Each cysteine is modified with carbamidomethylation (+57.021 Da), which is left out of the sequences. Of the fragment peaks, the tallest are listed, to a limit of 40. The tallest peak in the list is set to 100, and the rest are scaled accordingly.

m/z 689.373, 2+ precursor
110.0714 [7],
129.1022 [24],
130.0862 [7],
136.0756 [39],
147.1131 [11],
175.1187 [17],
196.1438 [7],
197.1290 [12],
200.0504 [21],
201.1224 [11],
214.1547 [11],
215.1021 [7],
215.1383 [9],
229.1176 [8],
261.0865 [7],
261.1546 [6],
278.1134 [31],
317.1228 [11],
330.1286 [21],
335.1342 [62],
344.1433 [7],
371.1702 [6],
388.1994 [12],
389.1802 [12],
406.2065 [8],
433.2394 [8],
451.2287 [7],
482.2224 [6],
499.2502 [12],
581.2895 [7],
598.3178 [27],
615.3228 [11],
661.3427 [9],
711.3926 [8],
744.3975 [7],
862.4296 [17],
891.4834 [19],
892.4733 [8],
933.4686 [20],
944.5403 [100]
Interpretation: YNGVPSSLNVISK 90%
Mods: none; Share of listed intensity explained: 55%; Cleavages seen: 4 of 12; Protein: Major royal jelly protein 1 (Mrjp1, O18330); Protein positions: 83-95
Ion assignments:
y9: 944.5403
b3: 335.1342
Y immonium: 136.0756
b2: 278.1134
PSSLNV internal: 598.3178
y1-H2O: 129.1022
VP internal: 197.1290
PSSLN internal: 499.2502
b3-H2O: 317.1228
SL internal: 201.1224
y1: 147.1131
y1-NH3: 130.0862
b2-NH3: 261.0865

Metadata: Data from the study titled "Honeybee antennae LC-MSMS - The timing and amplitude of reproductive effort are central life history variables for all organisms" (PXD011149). Sample organism: Apis mellifera. The protease used was trypsin. Recorded on Q Exactive.